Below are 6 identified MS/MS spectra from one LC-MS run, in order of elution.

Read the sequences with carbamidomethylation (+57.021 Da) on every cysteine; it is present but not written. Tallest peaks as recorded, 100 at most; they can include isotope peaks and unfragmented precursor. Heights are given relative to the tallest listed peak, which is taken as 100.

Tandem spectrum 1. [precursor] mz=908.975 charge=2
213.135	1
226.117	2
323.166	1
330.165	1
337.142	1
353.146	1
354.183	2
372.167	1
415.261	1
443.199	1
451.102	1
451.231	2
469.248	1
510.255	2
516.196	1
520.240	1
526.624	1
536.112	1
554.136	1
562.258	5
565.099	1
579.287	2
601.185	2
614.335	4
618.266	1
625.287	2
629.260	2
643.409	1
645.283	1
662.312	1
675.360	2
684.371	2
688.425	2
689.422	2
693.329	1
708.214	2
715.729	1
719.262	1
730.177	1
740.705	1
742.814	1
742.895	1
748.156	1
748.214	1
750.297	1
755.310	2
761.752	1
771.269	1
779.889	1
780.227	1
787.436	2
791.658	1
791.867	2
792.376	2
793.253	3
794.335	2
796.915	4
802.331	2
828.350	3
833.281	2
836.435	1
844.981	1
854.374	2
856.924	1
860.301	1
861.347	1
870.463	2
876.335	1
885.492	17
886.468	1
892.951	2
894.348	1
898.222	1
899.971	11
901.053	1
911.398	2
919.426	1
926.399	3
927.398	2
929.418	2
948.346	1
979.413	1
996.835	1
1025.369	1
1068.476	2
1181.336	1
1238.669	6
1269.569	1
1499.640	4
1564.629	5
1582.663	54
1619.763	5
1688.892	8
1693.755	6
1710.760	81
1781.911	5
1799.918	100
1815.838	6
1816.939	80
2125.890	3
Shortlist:
* QPPQQPQQPPYQKPR	90%
Matched intensity: 26%
Observed mass: 1815.935 Da
Annotated peaks: parent = 1816.939 | y7 = 885.492 | parent-H2O²⁺ = 899.971 | y14 = 1688.892 | y10 = 1238.669 | b5-NH3 = 562.258 | b5 = 579.287 | y11-NH3²⁺ = 675.360 | b2 = 226.117 | b4 = 451.231 | b3 = 323.166 | y14-NH3²⁺ = 836.435

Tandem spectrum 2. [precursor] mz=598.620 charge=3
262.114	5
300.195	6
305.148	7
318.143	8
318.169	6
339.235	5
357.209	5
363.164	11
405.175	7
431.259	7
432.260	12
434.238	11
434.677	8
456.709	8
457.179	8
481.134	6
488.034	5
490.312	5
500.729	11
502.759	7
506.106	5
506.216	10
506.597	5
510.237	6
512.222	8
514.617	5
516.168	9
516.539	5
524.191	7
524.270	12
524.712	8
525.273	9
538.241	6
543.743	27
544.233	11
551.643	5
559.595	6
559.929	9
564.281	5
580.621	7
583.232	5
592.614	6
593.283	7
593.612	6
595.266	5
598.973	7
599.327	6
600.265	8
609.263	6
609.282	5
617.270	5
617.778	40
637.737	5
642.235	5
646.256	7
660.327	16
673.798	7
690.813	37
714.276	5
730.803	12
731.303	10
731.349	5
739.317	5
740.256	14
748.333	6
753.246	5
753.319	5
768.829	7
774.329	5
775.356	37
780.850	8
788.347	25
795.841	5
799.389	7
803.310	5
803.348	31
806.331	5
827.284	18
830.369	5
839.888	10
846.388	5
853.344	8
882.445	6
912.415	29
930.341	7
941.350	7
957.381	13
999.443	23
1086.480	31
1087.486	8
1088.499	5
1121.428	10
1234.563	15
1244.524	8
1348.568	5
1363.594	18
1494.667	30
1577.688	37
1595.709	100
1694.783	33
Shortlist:
* VVTNFFSSHDNDGNLK	99%
Matched intensity: 44%
Observed mass: 1792.838 Da
Annotated peaks: y14 = 1595.709 | y14-H2O = 1577.688 | y12²⁺ = 690.813 | y7 = 775.356 | y15 = 1694.783 | y10 = 1086.480 | y13 = 1494.667 | y8 = 912.415 | y10²⁺ = 543.743 | y9 = 999.443 | b12 = 1363.594 | y6 = 660.327 | int. TNF = 363.164 | y10 13C = 1087.486 | y8²⁺ = 456.709 | y4 = 431.259 | b12-NH3²⁺ = 673.798 | b3 = 300.195 | int. TNFF = 510.237 | parent-H2O³⁺ = 592.614 | b8 = 882.445 | y3-NH3 = 357.209 | y13-NH3²⁺ = 739.317 | y11²⁺ = 617.270 | y10 13C2 = 1088.499

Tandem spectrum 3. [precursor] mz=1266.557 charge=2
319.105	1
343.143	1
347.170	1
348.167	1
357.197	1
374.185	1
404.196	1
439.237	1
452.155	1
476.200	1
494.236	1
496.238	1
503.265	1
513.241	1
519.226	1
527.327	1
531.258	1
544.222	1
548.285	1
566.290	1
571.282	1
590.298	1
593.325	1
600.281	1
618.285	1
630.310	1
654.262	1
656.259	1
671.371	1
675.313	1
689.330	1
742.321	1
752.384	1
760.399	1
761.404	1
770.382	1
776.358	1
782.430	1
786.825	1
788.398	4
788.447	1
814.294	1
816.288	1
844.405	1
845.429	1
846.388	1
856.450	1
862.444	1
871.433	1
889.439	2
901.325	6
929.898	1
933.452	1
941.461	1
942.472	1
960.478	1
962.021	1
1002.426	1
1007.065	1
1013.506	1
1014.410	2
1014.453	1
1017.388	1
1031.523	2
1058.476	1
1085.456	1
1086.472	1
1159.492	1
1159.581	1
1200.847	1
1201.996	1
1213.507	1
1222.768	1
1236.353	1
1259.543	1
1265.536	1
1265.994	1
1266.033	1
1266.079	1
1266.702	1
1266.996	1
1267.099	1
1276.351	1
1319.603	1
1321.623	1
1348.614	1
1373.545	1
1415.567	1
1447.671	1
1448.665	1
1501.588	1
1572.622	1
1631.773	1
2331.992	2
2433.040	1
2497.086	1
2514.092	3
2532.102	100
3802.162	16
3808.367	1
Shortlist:
* VTCGLSGITAAQCQAISCCFDGR	90%
Matched intensity: 82%
Observed mass: 2531.099 Da
Annotated peaks: parent = 2532.102 | y7 = 901.325 | b8 = 788.398 | y21 = 2331.992 | b9 = 889.439 | y8 = 1014.410 | b11 = 1031.523 | y9 = 1085.456 | y6 = 814.294 | b7 = 675.313 | y5 = 654.262 | y11 = 1373.545 | y12 = 1501.588 | b5 = 531.258 | y13 = 1572.622 | b10 = 960.478 | b6 = 618.285 | b10-H2O = 942.472 | y10 = 1213.507 | b8-H2O = 770.382 | a8 = 760.399 | b16 = 1631.773 | b12 = 1159.581 | b11-H2O = 1013.506 | b6-H2O = 600.281 | b9-H2O = 871.433 | a8 13C = 761.404 | y3 = 347.170 | y22 = 2433.040 | b14 = 1447.671 | y4 = 494.236 | a5 = 503.265 | b14 13C = 1448.665 | b5-H2O = 513.241 | b13 = 1319.603 | b3-H2O = 343.143 | a6 = 590.298 | y13²⁺ = 786.825

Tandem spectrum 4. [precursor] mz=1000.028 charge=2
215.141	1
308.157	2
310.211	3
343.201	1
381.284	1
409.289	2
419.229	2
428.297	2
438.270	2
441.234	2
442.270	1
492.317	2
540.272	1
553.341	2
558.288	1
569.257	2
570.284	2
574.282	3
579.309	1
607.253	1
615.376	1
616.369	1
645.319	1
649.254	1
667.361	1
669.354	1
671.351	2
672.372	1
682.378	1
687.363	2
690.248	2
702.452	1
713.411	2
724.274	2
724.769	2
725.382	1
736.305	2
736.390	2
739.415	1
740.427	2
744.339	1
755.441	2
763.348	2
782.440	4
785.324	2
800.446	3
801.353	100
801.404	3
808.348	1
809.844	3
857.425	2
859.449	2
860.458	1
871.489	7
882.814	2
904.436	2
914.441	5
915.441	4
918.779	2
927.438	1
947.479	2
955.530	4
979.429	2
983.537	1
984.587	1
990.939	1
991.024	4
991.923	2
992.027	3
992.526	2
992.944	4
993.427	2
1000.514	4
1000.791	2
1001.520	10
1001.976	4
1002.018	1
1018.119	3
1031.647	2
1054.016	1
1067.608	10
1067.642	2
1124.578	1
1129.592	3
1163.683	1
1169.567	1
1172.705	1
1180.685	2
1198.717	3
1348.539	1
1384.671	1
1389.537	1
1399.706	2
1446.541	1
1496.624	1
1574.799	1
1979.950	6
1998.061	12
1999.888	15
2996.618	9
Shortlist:
* ILTVTSGQATLIPPMDEGR	90%
Matched intensity: 44%
Observed mass: 1998.041 Da
Annotated peaks: y7 = 801.353 | b11-H2O = 1067.608 | b9 = 871.489 | y8 = 914.441 | y8 13C = 915.441 | b8-H2O = 782.440 | parent-H2O²⁺ = 991.024 | b3-H2O = 310.211 | b8 = 800.446 | b12 = 1198.717 | b12-H2O = 1180.685 | b4-H2O = 409.289 | y5 = 607.253 | b6 = 615.376 | y13 = 1384.671 | int. LT = 215.141

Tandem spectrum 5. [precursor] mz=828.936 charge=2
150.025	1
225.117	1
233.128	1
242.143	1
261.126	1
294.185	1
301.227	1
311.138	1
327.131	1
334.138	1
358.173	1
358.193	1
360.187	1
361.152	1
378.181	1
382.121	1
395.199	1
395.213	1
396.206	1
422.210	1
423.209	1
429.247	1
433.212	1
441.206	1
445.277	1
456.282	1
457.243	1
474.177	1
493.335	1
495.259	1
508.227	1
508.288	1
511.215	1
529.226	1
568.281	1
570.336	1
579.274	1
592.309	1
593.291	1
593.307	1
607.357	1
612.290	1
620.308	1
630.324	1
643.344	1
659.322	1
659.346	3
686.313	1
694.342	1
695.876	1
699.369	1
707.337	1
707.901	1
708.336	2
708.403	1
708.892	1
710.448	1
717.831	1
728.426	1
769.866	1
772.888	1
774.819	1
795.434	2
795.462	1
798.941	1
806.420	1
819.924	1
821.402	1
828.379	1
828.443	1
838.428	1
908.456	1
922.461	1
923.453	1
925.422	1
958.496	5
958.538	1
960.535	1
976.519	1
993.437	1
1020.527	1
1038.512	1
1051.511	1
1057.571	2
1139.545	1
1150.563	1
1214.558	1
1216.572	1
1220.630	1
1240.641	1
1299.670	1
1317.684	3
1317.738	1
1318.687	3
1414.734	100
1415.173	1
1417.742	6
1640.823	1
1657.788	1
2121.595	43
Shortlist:
* LEPPYVYSTVIGYR	99%
Matched intensity: 63%
Observed mass: 1655.857 Da
Annotated peaks: y12 = 1414.734 | y8 = 958.496 | y11 13C = 1318.687 | y11 = 1317.684 | y11²⁺ = 659.346 | y7 = 795.434 | y9 = 1057.571 | b6 = 699.369 | y10 = 1220.630 | y4 = 508.288 | y6 = 708.403 | int. PPYV = 457.243 | int. PPY = 358.173 | y3 = 395.199 | parent-H2O²⁺ = 819.924 | y3-NH3 = 378.181 | int. PPYVY = 620.308 | y5 = 607.357 | y11-H2O = 1299.670 | y3 13C = 396.206 | int. PPYVYS = 707.337

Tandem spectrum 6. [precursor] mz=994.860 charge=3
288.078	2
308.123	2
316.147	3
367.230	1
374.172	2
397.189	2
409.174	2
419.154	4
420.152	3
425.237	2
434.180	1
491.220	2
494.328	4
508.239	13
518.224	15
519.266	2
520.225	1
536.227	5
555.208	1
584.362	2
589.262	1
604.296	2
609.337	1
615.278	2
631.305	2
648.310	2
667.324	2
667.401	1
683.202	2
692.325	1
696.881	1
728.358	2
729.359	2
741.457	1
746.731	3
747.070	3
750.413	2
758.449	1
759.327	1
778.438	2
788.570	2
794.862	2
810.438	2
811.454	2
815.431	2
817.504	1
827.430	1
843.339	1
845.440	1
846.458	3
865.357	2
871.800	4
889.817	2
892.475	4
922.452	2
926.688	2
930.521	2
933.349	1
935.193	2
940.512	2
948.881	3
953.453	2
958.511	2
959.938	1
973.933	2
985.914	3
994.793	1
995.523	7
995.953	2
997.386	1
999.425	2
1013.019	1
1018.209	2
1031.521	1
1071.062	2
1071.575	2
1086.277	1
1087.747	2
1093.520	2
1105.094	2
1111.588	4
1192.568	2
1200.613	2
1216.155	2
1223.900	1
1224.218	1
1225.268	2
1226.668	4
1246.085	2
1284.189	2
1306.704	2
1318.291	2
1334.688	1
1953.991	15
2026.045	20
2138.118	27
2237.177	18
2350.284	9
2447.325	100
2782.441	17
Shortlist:
* TVDGYPLVIAGNYNIPFLLNRPGEGHR	90%
Matched intensity: 58%
Observed mass: 2981.558 Da
Annotated peaks: y22 = 2447.325 | y19 = 2138.118 | y20 = 2237.177 | y25 = 2782.441 | b5-H2O = 518.224 | y17 = 1953.991 | a5 = 508.239 | y21 = 2350.284 | b5 = 536.227 | int. PLVIA = 494.328 | b3 = 316.147 | a9 = 930.521 | b6-H2O = 615.278 | b9-H2O = 940.512 | b9 = 958.511 | b7-H2O = 728.358 | b12 = 1200.613 | y8 = 922.452 | y14²⁺ = 810.438 | y12²⁺ = 696.881 | b8 = 845.440 | y18²⁺ = 1013.019 | b8-H2O = 827.430

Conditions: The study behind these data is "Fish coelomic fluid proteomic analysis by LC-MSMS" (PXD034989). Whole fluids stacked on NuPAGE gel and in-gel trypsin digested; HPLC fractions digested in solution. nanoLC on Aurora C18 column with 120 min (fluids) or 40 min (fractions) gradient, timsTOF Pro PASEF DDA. The protease here was trypsin. Data were collected on timsTOF Pro.